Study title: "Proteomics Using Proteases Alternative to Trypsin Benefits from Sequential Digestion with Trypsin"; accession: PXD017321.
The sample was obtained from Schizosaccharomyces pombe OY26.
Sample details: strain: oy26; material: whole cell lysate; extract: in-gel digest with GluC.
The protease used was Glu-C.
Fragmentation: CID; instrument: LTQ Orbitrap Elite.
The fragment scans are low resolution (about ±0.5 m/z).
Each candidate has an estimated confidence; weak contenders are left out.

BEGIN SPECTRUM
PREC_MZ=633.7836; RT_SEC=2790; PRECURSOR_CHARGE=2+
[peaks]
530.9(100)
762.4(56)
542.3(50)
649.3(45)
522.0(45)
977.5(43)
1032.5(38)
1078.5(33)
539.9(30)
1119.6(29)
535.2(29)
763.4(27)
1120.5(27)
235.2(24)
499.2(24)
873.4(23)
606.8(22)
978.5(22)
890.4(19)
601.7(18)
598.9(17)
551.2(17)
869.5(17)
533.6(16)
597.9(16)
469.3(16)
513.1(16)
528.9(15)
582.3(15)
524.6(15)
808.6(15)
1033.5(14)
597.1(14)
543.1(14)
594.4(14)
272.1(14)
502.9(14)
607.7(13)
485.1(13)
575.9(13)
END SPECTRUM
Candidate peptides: {"STTSQLNHYSE": "99%"}
Calculated mass: 1265.5524 Da
From protein: Oxysterol-binding protein homolog C23H4.01c (osh3, O13944)
Measured neutral mass: 1265.553 Da
Explained peaks:
530.9	y9-H2O(2+)
762.4	y6
649.3	y5
977.5	y8
1032.5	b9
1078.5	y9
539.9	y9(2+)
1119.6	b10
535.2	y4
763.4	y6 M+1
235.2	y2
873.4	y7-NH3
978.5	y8 M+1
890.4	y7
869.5	b8
1033.5	b9 M+1
272.1	b3-H2O